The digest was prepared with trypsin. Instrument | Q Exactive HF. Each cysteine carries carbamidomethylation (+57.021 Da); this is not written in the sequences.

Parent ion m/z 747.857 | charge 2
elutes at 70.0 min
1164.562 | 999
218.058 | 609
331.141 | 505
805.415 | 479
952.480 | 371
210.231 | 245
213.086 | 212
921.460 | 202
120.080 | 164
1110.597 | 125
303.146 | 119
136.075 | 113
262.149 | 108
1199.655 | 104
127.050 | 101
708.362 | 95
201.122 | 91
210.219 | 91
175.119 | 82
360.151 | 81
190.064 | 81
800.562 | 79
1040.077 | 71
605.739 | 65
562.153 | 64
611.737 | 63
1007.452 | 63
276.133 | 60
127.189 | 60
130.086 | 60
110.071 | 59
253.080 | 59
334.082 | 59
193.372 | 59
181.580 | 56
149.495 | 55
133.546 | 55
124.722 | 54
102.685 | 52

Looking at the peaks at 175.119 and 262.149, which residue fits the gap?
The gap is 87.030, which matches serine (S), residue mass 87.032.

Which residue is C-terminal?
Arginine (R)

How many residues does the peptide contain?
Length: 13 residues.

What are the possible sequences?
CGLPDFPFGLESR - 99%

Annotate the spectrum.
- immonium F, 120.080
- y1, 175.119
- a2, 190.064
- internal-PD, 213.086
- b2, 218.058
- y2, 262.149
- a3, 303.146
- b3, 331.141
- internal-PDF, 360.151
- y6, 708.362
- y7, 805.415
- y8, 952.480
- y10, 1164.562

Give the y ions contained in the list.
y1, y2, y6, y7, y8 and y10.